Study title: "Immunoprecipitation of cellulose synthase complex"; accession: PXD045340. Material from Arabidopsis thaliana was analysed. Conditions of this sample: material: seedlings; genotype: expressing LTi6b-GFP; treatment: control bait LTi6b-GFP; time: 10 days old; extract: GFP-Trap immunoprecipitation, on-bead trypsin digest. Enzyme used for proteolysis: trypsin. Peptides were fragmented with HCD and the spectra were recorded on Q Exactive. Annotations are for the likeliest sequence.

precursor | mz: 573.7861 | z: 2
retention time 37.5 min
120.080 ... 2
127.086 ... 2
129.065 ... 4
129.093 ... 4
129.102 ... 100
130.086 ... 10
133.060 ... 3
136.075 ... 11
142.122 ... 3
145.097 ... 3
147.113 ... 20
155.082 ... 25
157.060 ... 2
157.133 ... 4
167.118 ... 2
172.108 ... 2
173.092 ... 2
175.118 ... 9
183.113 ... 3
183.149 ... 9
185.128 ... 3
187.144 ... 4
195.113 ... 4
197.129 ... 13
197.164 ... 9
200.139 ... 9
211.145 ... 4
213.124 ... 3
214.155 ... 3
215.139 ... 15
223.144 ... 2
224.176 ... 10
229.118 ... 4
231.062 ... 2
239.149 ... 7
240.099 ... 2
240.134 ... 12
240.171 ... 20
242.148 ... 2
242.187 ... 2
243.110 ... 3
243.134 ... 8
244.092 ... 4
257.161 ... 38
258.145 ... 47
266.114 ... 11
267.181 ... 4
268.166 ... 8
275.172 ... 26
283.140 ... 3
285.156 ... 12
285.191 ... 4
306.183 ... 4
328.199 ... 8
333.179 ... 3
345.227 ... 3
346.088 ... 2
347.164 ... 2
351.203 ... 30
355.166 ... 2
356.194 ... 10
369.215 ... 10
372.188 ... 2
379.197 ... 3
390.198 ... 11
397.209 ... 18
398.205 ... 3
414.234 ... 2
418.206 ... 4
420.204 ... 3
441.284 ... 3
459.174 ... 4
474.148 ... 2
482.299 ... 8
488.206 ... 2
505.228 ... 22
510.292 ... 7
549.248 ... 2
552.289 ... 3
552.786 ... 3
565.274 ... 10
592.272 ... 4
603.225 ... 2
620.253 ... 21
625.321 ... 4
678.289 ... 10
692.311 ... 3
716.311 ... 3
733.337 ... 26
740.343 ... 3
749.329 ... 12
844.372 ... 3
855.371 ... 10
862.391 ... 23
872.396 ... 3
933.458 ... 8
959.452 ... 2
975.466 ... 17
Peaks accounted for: y1-H2O 129.102, y2-NH3 258.145, y2-H2O 257.161, y6 733.337, y2 275.172, y4 505.228, y5 620.253, y1 147.113, b3-NH3 397.209, y8 975.466, y3 390.198, precursor-NH3²⁺ 565.274, y1-NH3 130.086, b7-NH3 855.371, b2-NH3 268.166, b4-NH3 510.292, b2 285.191, internal-IDDD 459.174, b5-NH3 625.321, b2-H2O 267.181, y7-H2O 844.372, b6-NH3 740.343, b7 872.396, y6-NH3 716.311, y3-H2O 372.188, b3 414.234, internal-DDDQ 474.148, y5-NH3 603.225, internal-DDD 346.088, b1 172.108
Match: [Carbamyl]-KLEIDDDQK
How sure: fairly high
Elemental formula: C47H79N13O20 | Bond coverage: 8 of 8 | Observed mass: 1145.558 Da | Order not shown by the fragments: none